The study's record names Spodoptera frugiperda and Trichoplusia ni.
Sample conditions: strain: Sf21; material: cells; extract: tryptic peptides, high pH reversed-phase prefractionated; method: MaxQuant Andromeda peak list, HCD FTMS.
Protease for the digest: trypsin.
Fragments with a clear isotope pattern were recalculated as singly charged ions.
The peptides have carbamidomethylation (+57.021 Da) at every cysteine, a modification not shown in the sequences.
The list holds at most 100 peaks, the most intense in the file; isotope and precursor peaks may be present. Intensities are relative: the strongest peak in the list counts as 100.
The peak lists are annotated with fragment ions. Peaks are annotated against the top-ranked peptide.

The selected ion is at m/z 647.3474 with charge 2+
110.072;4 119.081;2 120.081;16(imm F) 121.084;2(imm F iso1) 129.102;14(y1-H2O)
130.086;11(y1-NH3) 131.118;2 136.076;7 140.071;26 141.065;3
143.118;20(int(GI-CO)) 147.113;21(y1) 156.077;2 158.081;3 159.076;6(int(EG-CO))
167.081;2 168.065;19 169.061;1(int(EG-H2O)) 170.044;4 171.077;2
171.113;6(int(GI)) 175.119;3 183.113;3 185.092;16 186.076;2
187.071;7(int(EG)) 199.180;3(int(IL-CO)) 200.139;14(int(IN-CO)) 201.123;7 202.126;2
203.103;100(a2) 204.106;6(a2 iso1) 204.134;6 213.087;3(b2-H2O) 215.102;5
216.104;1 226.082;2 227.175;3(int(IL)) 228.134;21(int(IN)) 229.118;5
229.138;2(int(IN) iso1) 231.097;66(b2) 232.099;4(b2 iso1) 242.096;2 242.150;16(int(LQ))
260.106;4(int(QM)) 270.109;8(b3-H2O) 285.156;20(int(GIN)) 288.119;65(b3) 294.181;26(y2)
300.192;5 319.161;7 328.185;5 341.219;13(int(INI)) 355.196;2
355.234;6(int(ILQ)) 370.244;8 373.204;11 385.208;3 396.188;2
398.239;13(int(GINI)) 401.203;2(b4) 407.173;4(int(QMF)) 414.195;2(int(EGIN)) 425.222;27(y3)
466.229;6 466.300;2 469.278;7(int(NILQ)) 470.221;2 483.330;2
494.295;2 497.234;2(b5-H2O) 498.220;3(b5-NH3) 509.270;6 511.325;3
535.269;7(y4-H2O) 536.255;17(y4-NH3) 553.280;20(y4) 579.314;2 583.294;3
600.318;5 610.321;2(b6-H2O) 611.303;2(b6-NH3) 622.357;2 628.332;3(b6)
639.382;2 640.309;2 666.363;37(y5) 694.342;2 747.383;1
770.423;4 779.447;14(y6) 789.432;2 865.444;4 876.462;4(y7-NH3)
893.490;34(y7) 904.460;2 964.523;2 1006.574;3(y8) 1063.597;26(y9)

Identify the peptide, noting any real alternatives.
1. TEGINILQMFK (confidence 99%)

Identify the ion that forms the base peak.
m/z 203.103: a2, the first 2 residues (TE), charge 1+, minus CO.